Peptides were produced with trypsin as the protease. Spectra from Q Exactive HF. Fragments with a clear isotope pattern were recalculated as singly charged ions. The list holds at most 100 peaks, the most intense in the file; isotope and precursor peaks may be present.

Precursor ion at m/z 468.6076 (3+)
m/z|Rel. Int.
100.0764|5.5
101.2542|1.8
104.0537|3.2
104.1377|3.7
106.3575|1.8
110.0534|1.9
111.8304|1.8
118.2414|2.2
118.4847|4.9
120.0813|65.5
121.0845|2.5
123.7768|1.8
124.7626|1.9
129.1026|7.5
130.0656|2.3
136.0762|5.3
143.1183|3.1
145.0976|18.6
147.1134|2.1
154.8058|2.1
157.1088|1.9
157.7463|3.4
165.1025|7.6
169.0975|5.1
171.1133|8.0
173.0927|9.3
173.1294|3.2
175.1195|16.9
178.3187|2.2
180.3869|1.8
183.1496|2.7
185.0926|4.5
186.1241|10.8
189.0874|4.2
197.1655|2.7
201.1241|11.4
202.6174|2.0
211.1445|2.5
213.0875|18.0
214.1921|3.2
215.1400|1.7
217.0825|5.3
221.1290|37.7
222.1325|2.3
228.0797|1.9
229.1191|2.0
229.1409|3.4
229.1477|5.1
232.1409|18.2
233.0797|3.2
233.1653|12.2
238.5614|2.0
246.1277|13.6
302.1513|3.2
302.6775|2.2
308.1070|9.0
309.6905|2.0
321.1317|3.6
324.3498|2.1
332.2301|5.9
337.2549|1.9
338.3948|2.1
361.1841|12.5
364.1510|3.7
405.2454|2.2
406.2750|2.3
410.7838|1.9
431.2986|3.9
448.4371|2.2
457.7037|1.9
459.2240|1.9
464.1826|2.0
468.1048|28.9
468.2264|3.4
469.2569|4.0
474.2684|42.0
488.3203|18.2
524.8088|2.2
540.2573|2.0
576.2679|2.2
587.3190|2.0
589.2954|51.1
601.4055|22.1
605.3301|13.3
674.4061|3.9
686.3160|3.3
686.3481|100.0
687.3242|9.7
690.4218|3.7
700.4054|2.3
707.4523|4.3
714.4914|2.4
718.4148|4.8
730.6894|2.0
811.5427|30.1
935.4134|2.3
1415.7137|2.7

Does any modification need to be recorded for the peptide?
Yes, as follows: carbamidomethylation on C4 and carbamidomethylation on K11.

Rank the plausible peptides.
ATFC[Carbamidomethyl]LPILGVK[Carbamidomethyl]K (prob. 90%)

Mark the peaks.
120.0813 is immonium F | 121.0845 is immonium F iso1 | 129.1026 is y1-H2O | 145.0976 is a2 | 147.1134 is y1 | 173.0927 is b2 | 302.1513 is b3-H2O | 332.2301 is y2 | 406.2750 is y7²⁺ | 431.2986 is y3 | 488.3203 is y4 | 601.4055 is y5 | 714.4914 is y6 | 811.5427 is y7

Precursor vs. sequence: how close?
From the calculated m/z, 468.6075, an error of +0.2 ppm follows.

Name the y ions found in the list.
y1, y2, y3, y4, y5, y6 and y7.